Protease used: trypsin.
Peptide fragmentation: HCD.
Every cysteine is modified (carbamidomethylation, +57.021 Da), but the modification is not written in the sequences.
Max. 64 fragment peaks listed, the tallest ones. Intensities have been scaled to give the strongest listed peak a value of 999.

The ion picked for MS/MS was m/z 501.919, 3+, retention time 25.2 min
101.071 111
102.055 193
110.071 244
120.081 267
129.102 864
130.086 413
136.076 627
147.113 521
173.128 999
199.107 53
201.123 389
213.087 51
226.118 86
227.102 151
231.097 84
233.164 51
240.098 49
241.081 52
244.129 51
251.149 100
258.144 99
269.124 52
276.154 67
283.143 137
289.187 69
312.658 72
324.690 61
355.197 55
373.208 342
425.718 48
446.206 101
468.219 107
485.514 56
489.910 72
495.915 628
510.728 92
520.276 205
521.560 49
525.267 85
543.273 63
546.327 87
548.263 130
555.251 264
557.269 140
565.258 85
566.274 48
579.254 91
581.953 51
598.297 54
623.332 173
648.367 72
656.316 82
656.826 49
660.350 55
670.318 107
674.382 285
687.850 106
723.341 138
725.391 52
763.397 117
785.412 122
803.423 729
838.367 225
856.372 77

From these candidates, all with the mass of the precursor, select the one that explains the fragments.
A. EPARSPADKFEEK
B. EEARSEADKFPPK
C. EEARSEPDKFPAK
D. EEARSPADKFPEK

Option D.

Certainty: 0.99
Marked peaks:
y1	147.113
y2	276.154
y3	373.208
y4	520.276
y5	648.367
y5(2+)	324.690
y6	763.397
y11(2+)	623.332
y12(2+)	687.850
b6	670.318
b8	856.372
b10(2+)	566.274
y1-18	129.102
y1-17	130.086
y2-18	258.144
y3-18	355.197
b2-18	241.081
b4-18	468.219
b5-18	555.251
b7-18	723.341
b8-18	838.367
b10-18(2+)	557.269
a1	102.055
a2	231.097
precursor-18(3+)	495.915
int(PE-28)	199.107
int(PE)	227.102
int(DK)	244.129
Imm-F	120.081